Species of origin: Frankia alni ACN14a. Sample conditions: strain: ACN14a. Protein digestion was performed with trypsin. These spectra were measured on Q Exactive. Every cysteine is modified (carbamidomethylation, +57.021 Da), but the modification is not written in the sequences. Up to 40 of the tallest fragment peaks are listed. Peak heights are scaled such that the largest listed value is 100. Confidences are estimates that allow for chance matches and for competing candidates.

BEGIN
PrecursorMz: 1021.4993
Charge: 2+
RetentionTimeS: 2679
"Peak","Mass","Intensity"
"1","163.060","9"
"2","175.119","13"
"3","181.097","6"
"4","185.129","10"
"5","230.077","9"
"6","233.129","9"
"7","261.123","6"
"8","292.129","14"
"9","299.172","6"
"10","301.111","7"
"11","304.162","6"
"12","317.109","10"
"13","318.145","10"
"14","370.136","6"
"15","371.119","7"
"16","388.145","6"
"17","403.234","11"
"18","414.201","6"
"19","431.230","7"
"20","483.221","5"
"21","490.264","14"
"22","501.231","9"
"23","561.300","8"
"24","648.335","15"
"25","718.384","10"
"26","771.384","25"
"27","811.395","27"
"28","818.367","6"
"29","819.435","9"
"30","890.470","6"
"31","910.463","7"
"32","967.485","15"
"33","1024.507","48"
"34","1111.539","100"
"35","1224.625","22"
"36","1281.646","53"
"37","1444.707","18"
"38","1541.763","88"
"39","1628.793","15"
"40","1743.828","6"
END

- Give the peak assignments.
  y1 +R = 175.12, y2 +E = 304.16, y3 +V = 403.23, y4 +S = 490.26, y5 +A = 561.30, y6 +S = 648.34, y7 +Y = 811.40, y8 +V = 910.46, y9 +G = 967.49, y10 +G = 1024.51, y11 +S = 1111.54, y12 +L = 1224.63, y13 +G = 1281.65, y14 +Y = 1444.71, y15 +P = 1541.76, y15^2 = 771.38, y16 +S = 1628.79, y17 +D = 1743.83, b2 +IA = 185.13, b3 +N = 299.17, b4 +D = 414.20, b5 +S = 501.23, b8 +PYG = 818.37, b5-18 = 483.22, internal ND = 230.08, internal PY-28 = 233.13, internal PY = 261.12, internal NDS = 317.11, internal PYG = 318.15, internal ANDS = 388.15, internal PYGL = 431.23

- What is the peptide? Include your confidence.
  IANDSPYGLSGGVYSASVER, 0.99